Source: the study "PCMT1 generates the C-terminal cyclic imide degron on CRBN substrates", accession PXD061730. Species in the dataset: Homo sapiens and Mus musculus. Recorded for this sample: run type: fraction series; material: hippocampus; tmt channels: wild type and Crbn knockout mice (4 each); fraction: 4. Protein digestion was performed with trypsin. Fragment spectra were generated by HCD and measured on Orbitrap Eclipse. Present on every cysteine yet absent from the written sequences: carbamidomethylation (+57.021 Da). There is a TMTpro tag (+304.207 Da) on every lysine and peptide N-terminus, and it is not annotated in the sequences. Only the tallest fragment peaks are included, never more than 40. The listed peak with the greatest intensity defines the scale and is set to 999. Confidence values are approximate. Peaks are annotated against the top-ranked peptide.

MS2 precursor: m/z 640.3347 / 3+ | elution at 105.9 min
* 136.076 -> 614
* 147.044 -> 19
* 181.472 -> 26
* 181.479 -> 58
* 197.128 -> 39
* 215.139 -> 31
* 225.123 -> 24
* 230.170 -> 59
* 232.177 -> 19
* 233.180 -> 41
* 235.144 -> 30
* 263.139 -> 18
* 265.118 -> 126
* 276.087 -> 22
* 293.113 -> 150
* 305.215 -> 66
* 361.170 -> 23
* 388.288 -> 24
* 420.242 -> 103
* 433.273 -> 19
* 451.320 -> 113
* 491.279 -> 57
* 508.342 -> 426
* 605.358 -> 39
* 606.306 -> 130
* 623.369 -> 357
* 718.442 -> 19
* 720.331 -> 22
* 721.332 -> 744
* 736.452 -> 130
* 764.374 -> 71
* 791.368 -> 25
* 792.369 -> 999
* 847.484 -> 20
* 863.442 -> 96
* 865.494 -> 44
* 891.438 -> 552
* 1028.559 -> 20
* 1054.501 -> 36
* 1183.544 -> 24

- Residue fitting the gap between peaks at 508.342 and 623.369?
  Gap of 115.027 observed, consistent with residue mass 115.027 for aspartate (D).

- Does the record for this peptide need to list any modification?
  No modifications to list.

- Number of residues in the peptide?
  Number of residues: 12.

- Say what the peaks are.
  y1+ +K 451.320; y2+ +G 508.342; y3+ +D 623.369; y4+ +L 736.452; y5+ +E 865.494; y6+ +Y 1028.559; b1+ +D 420.242; b2+ +A 491.279; b3+ +D 606.306; b4+ +D 721.332; b5+ +A 792.369; b6+ +V 891.438; b7+ +Y 1054.501; b8+ +E 1183.544; y3-H2O+ 605.358; y4-H2O+ 718.442; y5-H2O+ 847.484; a5+ 764.374; a6+ 863.442; int. VY-CO 235.144; int. VY 263.139; int. YE-CO 265.118; int. YE 293.113; immonium Y 136.076; whole tag 305.215

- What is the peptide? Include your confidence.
    DADDAVYELDGK 0.99

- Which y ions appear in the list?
  y1, y2, y3, y4, y5 and y6.

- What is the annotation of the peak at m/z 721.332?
  The ion observed at m/z 721.332 is b4+. It represents the first 4 residues (DADD), charge 1+.

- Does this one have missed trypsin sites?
  None.